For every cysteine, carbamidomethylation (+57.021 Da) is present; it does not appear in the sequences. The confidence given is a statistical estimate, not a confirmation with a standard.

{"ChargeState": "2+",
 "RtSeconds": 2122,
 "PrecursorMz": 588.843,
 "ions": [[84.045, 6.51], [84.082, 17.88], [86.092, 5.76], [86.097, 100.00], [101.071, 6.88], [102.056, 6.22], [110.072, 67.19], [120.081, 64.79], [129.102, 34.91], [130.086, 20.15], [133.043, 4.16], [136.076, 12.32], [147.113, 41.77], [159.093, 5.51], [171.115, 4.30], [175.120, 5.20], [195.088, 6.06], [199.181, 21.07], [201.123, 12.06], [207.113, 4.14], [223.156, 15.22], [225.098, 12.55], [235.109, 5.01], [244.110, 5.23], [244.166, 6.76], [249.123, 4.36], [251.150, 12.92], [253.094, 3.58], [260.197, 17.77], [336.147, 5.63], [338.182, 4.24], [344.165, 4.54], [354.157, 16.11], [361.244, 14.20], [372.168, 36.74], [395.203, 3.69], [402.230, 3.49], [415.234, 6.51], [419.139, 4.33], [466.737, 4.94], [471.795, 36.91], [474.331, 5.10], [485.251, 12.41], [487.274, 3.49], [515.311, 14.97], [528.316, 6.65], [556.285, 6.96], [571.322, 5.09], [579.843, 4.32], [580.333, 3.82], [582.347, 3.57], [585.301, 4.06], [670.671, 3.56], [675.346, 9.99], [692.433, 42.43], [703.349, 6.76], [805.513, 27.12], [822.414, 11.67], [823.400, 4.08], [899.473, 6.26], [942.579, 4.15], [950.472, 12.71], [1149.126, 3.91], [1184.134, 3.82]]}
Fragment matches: y(1) +K (147.113), y(2) +I (260.197), y(3) +T (361.244), y(4) +L (474.331), y(6) +AF (692.433), y(7) +I (805.513), y(8) +H (942.579), y(8)²⁺ (471.795), y(9)²⁺ +S (515.311), b(2) +FS (235.109), b(3) +H (372.168), b(4) +I (485.251), b(5) +A (556.285), b(6) +F (703.349), y(1)-H2O (129.102), y(1)-NH3 (130.086), b(3)-H2O (354.157), b(8)-H2O (899.473), a(2) (207.113), precursor-H2O²⁺ (579.843), precursor-NH3²⁺ (580.333), internal HI-CO (223.156), internal SH (225.098), internal HI (251.150), internal SHI (338.182), imm. K-NH3 (84.082), imm. L/I (86.097), imm. H (110.072), imm. F (120.081)
Call: FSHIAFLTIK
P(correct): 99%
Mods: none
Theoretical neutral mass: 1175.6703 Da
Matched intensity: 75%
Protein match: Lysosomal protective protein (CTSA, P10619)
Organism: Homo sapiens
Stretches of unproven order: none

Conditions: In terms of species, the sample is from Homo sapiens. Fragmentation by HCD.